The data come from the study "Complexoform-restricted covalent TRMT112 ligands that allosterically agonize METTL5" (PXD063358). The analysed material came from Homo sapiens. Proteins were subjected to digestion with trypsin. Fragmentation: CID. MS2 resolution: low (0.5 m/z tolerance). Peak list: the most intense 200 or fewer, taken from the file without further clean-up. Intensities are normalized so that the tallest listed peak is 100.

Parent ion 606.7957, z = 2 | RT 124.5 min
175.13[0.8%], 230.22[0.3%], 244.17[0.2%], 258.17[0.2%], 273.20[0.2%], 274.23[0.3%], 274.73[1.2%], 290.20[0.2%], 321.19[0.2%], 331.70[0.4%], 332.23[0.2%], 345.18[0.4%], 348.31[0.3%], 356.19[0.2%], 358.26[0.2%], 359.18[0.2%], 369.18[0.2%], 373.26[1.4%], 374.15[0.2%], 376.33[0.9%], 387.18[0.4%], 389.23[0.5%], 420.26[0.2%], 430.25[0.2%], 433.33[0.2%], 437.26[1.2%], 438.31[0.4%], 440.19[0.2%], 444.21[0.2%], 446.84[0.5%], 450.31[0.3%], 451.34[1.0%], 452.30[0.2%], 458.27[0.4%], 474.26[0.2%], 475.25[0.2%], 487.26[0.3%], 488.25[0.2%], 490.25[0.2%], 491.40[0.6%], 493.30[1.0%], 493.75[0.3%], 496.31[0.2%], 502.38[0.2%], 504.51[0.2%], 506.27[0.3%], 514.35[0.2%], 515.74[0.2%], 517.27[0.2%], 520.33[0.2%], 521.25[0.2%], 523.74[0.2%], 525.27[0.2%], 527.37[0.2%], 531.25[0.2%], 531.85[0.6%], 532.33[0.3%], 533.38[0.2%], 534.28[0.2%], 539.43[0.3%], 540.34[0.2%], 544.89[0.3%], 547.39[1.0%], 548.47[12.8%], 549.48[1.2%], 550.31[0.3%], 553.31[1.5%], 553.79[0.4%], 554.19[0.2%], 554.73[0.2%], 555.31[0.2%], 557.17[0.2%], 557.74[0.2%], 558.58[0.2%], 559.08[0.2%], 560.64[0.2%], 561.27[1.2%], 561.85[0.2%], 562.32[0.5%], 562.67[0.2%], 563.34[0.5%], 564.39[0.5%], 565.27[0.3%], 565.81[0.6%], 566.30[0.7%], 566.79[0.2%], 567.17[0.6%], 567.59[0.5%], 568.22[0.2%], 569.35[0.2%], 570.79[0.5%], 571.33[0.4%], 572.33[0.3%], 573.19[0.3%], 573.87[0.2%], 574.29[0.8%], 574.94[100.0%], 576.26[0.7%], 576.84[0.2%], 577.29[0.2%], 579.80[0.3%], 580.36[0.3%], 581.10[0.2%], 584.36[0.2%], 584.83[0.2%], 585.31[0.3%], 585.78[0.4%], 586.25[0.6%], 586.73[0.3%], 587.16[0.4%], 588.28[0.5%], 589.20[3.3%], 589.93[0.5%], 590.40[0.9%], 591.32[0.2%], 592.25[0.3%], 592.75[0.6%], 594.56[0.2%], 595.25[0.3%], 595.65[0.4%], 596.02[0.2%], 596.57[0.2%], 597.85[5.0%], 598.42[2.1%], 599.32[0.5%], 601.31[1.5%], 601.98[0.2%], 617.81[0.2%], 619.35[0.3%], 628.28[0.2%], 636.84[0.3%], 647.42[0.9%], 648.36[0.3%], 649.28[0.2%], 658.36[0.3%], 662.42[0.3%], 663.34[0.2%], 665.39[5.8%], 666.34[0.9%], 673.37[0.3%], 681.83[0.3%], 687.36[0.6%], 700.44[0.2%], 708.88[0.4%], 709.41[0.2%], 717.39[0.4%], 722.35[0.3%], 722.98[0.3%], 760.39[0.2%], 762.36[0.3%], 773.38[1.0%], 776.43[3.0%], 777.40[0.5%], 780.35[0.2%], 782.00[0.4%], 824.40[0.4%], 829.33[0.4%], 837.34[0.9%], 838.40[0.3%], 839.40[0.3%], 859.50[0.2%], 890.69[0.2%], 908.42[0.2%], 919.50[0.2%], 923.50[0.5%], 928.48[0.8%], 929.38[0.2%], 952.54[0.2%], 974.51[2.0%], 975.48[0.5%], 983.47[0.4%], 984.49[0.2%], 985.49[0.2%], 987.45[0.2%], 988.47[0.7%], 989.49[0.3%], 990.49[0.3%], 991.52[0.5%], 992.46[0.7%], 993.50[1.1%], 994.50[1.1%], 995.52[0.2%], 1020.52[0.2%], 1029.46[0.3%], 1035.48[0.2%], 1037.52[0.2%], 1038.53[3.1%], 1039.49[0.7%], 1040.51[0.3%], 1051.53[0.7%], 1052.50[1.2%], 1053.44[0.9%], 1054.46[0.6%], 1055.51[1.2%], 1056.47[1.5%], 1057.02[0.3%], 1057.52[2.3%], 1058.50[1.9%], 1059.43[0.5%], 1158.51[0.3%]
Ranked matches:
1. (tmtpro)-AGDVEM(ox)DR [fairly confident]
Mods: a TMTpro tag on the N-terminus and oxidation on M6 | Mass error: -0.7 ppm | Explained intensity: 15% | Cleavages seen: 3 of 7 | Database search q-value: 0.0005 | Species: Homo sapiens | Neutral mass: 1211.577 Da
Annotation:
665.39: y5
548.47: b3
776.43: b5
1038.53: b7
597.85: parent-H2O++
549.48: b3 isotope
666.34: y5 isotope
777.40: b5 isotope
1039.49: b7 isotope